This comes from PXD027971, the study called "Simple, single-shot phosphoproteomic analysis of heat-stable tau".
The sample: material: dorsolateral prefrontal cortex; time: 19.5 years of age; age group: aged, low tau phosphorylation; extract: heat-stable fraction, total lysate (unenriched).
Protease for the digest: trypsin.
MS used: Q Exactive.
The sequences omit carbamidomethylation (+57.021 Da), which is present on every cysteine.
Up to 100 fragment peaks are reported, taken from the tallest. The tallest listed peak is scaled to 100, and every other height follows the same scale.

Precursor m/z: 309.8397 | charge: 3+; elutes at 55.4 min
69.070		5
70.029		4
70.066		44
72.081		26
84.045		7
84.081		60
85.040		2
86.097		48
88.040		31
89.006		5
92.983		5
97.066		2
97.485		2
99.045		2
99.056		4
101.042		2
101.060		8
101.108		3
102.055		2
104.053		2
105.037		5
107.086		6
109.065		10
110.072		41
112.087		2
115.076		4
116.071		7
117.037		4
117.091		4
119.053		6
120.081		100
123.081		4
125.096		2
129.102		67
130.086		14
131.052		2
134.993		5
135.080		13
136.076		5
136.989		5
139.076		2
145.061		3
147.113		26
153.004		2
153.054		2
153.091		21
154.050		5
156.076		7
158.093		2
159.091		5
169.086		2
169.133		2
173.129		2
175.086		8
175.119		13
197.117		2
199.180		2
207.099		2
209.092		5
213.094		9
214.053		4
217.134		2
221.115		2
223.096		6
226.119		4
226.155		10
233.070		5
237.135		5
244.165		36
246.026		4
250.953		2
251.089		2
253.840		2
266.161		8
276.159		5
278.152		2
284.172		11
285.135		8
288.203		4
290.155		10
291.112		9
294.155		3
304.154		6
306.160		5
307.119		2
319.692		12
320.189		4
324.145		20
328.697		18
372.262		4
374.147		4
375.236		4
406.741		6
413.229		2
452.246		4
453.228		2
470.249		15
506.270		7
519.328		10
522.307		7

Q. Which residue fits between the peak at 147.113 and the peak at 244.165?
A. That is a gap of 97.052, so it matches proline (P) (residue mass 97.053).

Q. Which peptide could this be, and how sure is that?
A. DGVHFKPK (99%)

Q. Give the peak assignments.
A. 70.066 (immonium P) | 72.081 (immonium V) | 84.081 (immonium K-NH3) | 88.040 (a1+) | 101.108 (immonium K) | 110.072 (immonium H) | 120.081 (immonium F) | 129.102 (y1-H2O+) | 130.086 (y1-NH3+) | 145.061 (a2+) | 147.113 (y1+) | 226.155 (y2-H2O+) | 244.165 (y2+) | 294.155 (int GVH) | 328.697 (y5++) | 372.262 (y3+) | 406.741 (y7++) | 413.229 (int HFK) | 519.328 (y4+)

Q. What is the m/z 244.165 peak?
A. Peak at m/z 244.165, assigned y2+: the last 2 residues (PK), charge 1+.

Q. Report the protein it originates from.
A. Neural cell adhesion molecule L1 (L1CAM, A0A5F8A8K1, Macaca mulatta), residues 208 to 215.

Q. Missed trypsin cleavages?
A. None present.

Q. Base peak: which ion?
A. m/z 120.081 corresponds to immonium F, i.e. the immonium ion of phenylalanine.